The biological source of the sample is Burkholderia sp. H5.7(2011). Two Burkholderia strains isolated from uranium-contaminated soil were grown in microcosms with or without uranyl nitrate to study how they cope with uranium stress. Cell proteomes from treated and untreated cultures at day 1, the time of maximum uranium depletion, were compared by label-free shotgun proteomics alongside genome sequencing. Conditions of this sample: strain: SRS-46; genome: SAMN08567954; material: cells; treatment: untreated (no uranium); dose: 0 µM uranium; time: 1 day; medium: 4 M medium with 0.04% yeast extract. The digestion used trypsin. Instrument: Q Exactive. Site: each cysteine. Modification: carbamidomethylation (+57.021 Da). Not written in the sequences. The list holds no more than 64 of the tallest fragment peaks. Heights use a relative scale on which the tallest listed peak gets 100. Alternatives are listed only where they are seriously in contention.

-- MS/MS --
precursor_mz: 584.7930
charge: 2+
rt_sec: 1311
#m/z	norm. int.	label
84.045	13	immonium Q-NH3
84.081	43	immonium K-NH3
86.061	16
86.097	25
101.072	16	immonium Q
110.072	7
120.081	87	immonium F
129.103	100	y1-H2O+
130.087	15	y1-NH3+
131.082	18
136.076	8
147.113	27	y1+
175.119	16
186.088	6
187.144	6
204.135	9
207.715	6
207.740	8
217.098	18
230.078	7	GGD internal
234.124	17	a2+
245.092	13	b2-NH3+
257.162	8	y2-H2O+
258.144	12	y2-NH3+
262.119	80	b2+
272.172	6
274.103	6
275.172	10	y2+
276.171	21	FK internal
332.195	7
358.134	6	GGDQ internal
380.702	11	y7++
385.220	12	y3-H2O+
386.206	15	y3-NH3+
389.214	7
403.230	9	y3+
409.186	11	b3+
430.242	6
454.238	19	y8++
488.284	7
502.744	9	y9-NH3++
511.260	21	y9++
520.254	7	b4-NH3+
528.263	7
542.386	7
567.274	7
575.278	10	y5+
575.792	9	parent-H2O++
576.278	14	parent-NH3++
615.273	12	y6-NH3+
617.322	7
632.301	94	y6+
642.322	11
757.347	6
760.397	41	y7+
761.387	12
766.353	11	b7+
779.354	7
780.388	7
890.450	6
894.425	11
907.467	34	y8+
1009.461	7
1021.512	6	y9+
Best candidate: FNFKGGDQQK
Estimated probability: 0.99
Mods: none | Theoretical neutral mass: 1167.5673 Da | Mass error: +3.6 ppm | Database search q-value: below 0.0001 | Order taken from the database: G6-D7